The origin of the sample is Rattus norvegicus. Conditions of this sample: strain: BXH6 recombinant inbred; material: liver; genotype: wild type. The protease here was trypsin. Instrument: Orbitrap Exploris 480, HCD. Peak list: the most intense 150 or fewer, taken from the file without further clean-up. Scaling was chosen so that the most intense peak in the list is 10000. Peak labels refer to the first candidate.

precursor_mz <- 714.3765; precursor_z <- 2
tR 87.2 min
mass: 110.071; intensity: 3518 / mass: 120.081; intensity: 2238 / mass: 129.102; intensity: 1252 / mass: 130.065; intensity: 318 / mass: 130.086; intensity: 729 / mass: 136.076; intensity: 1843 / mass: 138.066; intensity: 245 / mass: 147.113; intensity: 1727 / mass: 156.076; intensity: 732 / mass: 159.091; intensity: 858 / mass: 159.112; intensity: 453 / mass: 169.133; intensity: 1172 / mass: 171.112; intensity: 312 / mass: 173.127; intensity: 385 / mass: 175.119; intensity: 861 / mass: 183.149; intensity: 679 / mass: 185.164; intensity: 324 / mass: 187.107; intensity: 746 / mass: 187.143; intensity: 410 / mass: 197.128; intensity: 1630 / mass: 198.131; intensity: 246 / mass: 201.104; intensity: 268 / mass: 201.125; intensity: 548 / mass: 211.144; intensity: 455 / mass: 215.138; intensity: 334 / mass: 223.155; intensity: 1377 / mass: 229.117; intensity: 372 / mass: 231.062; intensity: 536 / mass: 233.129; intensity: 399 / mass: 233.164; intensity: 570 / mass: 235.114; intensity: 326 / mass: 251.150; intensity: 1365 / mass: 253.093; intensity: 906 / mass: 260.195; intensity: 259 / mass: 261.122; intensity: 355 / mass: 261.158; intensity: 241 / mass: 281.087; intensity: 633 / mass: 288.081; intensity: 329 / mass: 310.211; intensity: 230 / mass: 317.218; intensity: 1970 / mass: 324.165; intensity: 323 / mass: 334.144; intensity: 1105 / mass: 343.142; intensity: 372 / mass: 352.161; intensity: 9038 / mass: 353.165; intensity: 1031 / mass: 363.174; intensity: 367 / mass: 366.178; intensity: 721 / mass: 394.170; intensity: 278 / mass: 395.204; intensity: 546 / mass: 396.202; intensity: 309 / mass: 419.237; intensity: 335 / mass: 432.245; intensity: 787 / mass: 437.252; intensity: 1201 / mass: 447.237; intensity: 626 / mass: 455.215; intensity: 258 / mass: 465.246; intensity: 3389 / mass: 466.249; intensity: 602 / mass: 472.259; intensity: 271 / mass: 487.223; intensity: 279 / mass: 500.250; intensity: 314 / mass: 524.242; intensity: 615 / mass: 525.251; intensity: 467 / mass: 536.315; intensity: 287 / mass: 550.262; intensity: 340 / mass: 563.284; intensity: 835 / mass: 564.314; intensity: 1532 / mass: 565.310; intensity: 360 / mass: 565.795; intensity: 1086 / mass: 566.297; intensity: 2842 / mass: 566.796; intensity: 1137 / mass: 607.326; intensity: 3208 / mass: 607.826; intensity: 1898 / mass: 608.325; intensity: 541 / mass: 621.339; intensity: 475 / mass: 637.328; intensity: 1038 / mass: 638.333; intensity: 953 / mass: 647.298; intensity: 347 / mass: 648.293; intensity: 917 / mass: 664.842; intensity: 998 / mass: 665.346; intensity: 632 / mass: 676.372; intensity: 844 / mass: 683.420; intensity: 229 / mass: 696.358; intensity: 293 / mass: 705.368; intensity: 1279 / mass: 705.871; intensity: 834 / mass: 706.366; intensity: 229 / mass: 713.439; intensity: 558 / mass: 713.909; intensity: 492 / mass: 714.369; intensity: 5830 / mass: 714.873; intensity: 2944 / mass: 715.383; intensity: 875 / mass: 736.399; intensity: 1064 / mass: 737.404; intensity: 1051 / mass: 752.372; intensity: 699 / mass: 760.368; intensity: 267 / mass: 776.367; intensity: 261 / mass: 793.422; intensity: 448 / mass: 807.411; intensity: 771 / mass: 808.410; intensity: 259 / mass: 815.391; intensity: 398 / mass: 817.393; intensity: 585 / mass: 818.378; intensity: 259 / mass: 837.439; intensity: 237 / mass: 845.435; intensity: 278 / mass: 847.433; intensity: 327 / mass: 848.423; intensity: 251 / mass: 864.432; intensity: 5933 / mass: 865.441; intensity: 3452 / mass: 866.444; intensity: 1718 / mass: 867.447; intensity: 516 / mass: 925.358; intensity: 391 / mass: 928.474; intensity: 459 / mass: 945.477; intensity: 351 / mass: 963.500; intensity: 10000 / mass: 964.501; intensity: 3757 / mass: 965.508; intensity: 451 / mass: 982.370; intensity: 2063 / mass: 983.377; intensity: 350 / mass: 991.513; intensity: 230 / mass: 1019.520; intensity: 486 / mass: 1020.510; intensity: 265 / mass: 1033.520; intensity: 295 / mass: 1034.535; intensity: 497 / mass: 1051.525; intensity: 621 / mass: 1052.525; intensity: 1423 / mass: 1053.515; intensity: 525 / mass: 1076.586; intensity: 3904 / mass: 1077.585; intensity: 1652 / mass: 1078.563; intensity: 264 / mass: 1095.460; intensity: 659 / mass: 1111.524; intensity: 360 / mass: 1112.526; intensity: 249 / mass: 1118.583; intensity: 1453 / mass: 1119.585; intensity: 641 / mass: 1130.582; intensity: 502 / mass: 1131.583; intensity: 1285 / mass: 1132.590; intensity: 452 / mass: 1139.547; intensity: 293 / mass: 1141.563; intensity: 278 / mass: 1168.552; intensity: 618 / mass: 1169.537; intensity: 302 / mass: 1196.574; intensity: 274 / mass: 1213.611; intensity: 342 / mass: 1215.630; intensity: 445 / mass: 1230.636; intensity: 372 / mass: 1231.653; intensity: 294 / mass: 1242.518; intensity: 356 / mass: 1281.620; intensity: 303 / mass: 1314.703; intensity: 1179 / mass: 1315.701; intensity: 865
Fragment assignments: y1 = 147.113, y2 = 260.195, y3 = 317.218, y4 = 432.245, y5 = 563.284, y6 = 676.372, y7 = 807.411, y8 = 864.432, y9 = 963.500, y10 = 1076.586, y11++ = 607.326, y12++ = 664.842, b3 = 352.161, b4 = 465.246, b5 = 564.314, b6 = 621.339, b7 = 752.372, b10 = 1111.524, b11 = 1168.552, y1-H2O = 129.102, y1-NH3 = 130.086, y7-H2O++ = 395.204, b4-H2O = 447.237, a2 = 187.107, a3 = 324.165, a4 = 437.252, precursor-H2O++ = 705.368, precursor++ = 714.369, internal GL = 171.112, internal HI-CO = 223.155, internal HI = 251.150, internal DH = 253.093, internal DHI = 366.178, immonium H = 110.071, b3 isotope = 353.165, b4 isotope = 466.249, y11++ isotope = 607.826, y11++ 2nd isotope = 608.325, y12++ isotope = 665.346, precursor-H2O++ isotope = 705.871, precursor-H2O++ 2nd isotope = 706.366, precursor++ isotope = 714.873, y7 isotope = 808.410, y9 isotope = 964.501, y9 2nd isotope = 965.508, y10 isotope = 1077.585, b10 isotope = 1112.526
Suggested sequence: VDHIVGMLMDGLK
Reliability: 99%
Calculated monoisotopic mass: 1426.7312 Da | Precursor error: +5.0 ppm | Share of listed intensity explained: 56% | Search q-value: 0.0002 | Source protein: Ectonucleotide pyrophosphatase/phosphodiesterase family member 1 (Enpp1, Q924C3) | Residues: 378-390 | Precursor neutral mass: 1426.738 Da
Probable second peptide in the scan: DDGSWEVIEGYR (2+, m/z 713.32): y1 = 175.119, b2 = 231.062, b3 = 288.081, y5 = 637.328, y6 = 736.399, y7 = 865.441, y8 = 1051.525